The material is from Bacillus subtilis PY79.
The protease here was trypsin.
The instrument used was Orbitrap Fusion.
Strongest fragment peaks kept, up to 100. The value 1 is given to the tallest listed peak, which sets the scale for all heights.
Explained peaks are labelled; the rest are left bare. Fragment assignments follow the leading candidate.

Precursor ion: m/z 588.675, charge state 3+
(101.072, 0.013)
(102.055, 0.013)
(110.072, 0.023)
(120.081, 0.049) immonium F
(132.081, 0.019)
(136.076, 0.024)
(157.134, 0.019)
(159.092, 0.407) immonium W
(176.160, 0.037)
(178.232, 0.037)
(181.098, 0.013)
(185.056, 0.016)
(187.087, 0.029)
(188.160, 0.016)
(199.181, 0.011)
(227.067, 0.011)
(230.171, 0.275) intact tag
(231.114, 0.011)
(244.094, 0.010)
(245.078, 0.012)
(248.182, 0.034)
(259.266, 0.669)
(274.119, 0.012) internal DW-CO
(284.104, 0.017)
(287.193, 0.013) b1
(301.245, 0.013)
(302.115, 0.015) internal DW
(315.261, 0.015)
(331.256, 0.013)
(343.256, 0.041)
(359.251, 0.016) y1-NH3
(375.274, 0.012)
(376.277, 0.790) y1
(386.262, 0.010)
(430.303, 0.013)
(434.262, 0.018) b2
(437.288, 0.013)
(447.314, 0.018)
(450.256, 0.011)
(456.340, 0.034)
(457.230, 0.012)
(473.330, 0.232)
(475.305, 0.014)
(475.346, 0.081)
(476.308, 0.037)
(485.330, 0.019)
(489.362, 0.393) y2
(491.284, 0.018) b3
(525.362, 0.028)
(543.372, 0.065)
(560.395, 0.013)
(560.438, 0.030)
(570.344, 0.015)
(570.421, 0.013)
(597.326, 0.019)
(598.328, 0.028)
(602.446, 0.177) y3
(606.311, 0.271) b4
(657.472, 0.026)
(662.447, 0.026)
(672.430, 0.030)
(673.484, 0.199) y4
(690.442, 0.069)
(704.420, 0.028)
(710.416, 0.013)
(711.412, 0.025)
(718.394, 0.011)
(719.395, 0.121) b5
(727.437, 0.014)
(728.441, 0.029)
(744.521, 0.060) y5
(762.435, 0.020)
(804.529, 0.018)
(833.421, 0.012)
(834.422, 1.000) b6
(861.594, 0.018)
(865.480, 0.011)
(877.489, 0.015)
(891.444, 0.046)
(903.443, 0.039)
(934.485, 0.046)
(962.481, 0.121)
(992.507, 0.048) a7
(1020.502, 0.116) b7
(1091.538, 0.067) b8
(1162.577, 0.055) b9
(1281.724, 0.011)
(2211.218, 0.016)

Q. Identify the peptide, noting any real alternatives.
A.
- (tmt)-GFGDLDWAALIK(tmt) (prob. 0.99)